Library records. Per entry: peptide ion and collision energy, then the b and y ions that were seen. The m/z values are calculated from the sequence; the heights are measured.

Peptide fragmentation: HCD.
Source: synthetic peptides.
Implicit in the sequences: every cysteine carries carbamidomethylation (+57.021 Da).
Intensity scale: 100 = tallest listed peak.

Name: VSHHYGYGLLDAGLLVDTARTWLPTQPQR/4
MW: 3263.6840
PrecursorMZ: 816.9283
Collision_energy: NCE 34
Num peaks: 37
175.119 29 y1
187.108 9 b2
231.116 6 b4(2+)
303.178 4 y2
324.167 7 b3
363.698 12 y6(2+)
400.230 15 y3
451.201 24 b8(2+)
461.226 12 b4
507.743 29 b9(2+)
564.285 16 b10(2+)
621.799 61 b11(2+)
624.289 16 b5
657.317 19 b12(2+)
677.373 9 y11(2+)
681.310 8 b6
685.828 51 b13(2+)
726.389 55 y6
727.897 48 y12(2+)
742.370 18 b14(2+)
785.410 48 y13(2+)
798.912 5 b15(2+)
834.944 89 y14(2+)
839.473 11 y7
848.446 6 b16(2+)
891.487 100 y15(2+)
901.395 33 b8
948.029 26 y16(2+)
976.539 63 y17(2+)
1012.058 33 y18(2+)
1014.479 34 b9
1069.571 36 y19(2+)
1070.053 68 b20(2+)
1126.113 8 y20(2+)
1126.600 21 y9
1242.590 8 b11
1370.649 8 b13

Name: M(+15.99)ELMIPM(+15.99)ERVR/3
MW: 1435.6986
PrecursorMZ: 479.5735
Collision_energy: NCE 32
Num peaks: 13
175.119 44 y1
215.648 5 y3(2+)
274.187 5 y2
277.085 14 b2
390.169 19 b3
402.213 100 y6(2+)
430.288 18 y3
458.755 62 y7(2+)
521.210 5 b4
524.276 53 y8(2+)
580.818 74 y9(2+)
645.339 22 y10(2+)
803.419 18 y6

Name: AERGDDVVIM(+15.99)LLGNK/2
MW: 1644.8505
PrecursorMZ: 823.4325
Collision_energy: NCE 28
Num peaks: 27
147.113 35 y1
261.156 47 y2
318.177 81 y3
357.188 16 b3
431.261 50 y4
478.246 14 b9(2+)
529.237 32 b5
544.345 24 y5
551.763 66 b10(2+)
608.306 25 b11(2+)
644.263 100 b6
691.381 38 y6
693.358 16 b13(2+)
723.393 23 y13(2+)
743.332 27 b7
804.465 21 y7
842.400 74 b8
903.533 17 y8
955.484 77 b9
1002.602 39 y9
1102.520 54 b10
1117.629 17 y10
1215.604 68 b11
1289.677 11 y12
1328.688 76 b12
1385.709 40 b13
1499.752 23 b14

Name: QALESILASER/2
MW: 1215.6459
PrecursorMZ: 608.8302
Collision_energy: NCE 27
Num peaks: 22
175.119 9 y1
200.103 39 b2
288.161 1 y5(2+)
304.162 5 y2
313.187 31 b3
344.703 1 y6(2+)
391.194 32 y3
442.230 8 b4
452.740 2 y8(2+)
462.231 64 y4
509.282 3 y9(2+)
529.262 3 b5
544.801 1 y10(2+)
575.315 100 y5
642.346 2 b6
688.399 35 y6
755.430 1 b7
775.431 85 y7
826.467 1 b8
904.473 55 y8
1017.557 52 y9
1088.595 8 y10

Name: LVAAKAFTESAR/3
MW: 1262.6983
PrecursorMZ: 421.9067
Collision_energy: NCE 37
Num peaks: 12
175.119 16 y1
213.160 10 b2
246.156 2 y2
333.188 20 y3
455.243 9 y8(2+)
462.231 10 y4
490.762 2 y9(2+)
563.278 33 y5
710.347 67 y6
781.384 100 y7
909.479 11 y8
980.516 4 y9

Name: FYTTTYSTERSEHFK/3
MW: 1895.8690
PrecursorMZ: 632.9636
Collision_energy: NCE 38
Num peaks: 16
147.113 100 y1
294.181 44 y2
311.139 17 b2
412.187 8 b3
560.773 9 y9(2+)
642.304 18 y10(2+)
692.828 22 y11(2+)
743.352 12 y12(2+)
793.876 19 y13(2+)
803.416 9 y6
875.408 24 y14(2+)
932.458 10 y7
1033.506 10 y8
1120.538 26 y9
1283.601 12 y10
1384.649 11 y11

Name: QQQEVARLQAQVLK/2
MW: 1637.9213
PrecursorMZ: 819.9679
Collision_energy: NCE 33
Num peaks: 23
147.113 100 y1
257.124 49 b2
260.197 99 y2
359.265 32 y3
385.183 15 b3
487.324 14 y4
514.226 13 b4
558.361 20 y5
576.810 37 b10(2+)
640.839 52 b11(2+)
690.373 11 b12(2+)
691.909 9 y12(2+)
840.432 14 b7
953.516 16 b8
1026.642 24 y9
1081.575 30 b9
1125.710 16 y10
1152.612 30 b10
1254.753 25 y11
1280.671 44 b11
1379.739 27 b12
1382.811 36 y12
1492.823 18 b13

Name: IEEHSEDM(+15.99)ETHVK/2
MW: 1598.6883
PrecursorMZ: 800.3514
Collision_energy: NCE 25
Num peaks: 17
243.134 15 b2
246.181 14 y2
383.240 16 y3
484.288 15 y4
509.235 37 b4
614.767 72 y10(2+)
677.764 52 b11(2+)
679.288 100 y11(2+)
727.299 83 b12(2+)
743.809 23 y12(2+)
760.366 32 y6
840.337 20 b7
875.393 29 y7
1091.467 63 y9
1116.415 18 b9
1217.463 14 b10
1228.526 13 y10

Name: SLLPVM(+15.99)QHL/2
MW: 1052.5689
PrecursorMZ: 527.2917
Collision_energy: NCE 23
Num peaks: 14
132.102 1 y1
201.123 50 b2
269.161 1 y2
314.207 23 b3
370.692 54 y6(2+)
397.219 1 y3
411.260 1 b4
427.234 46 y7(2+)
483.776 1 y8(2+)
510.329 1 b5
544.255 3 y4
643.323 2 y5
740.376 100 y6
853.460 14 y7

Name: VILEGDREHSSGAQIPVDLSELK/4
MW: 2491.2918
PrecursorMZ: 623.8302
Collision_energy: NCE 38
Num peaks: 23
147.113 35 y1
213.160 59 b2
260.197 33 y2
326.244 11 b3
389.239 10 y3
450.755 47 y8(2+)
455.286 4 b4
476.271 32 y4
525.272 18 b9(2+)
568.788 14 b10(2+)
589.356 30 y5
612.304 12 b11(2+)
640.815 57 b12(2+)
676.334 79 b13(2+)
704.383 71 y6
740.363 75 b14(2+)
796.905 8 b15(2+)
803.451 38 y7
900.504 100 y8
912.479 11 b8
1049.537 13 b9
1136.569 4 b10
1351.660 13 b13

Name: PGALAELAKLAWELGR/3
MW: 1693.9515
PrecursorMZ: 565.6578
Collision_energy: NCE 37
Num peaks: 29
155.081 46 b2
175.119 13 y1
226.119 61 b3
232.140 8 y2
339.203 20 b4
345.224 26 y3
410.240 15 b5
474.267 25 y4
482.795 2 b10(2+)
486.785 12 y8(2+)
522.303 3 y9(2+)
539.282 30 b6
578.846 6 y10(2+)
643.367 6 y11(2+)
652.366 10 b7
660.346 57 y5
678.885 10 y12(2+)
723.404 10 b8
731.383 100 y6
735.427 8 y13(2+)
770.946 3 y14(2+)
799.457 16 y15(2+)
844.468 91 y7
851.499 4 b9
972.562 35 y8
1043.600 38 y9
1156.684 16 y10
1285.726 10 y11
1356.763 8 y12

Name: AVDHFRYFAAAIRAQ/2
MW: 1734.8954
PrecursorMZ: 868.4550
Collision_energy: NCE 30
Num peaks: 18
147.076 15 y1
171.113 3 b2
218.114 6 y2
423.199 6 b4
487.299 4 y4
554.272 7 b9(2+)
558.336 4 y5
570.267 3 b5
589.791 16 b10(2+)
625.309 11 b11(2+)
629.373 3 y6
657.359 4 y11(2+)
700.410 6 y7
725.889 100 y12(2+)
759.902 15 b13(2+)
783.402 3 y13(2+)
795.420 6 b14(2+)
847.478 9 y8

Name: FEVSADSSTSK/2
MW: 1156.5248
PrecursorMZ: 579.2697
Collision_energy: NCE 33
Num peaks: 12
147.113 23 y1
234.145 8 y2
277.118 100 b2
335.193 13 y3
422.225 9 y4
441.214 3 y9(2+)
509.257 19 y5
624.284 17 y6
695.321 31 y7
782.353 65 y8
881.421 60 y9
1010.464 10 y10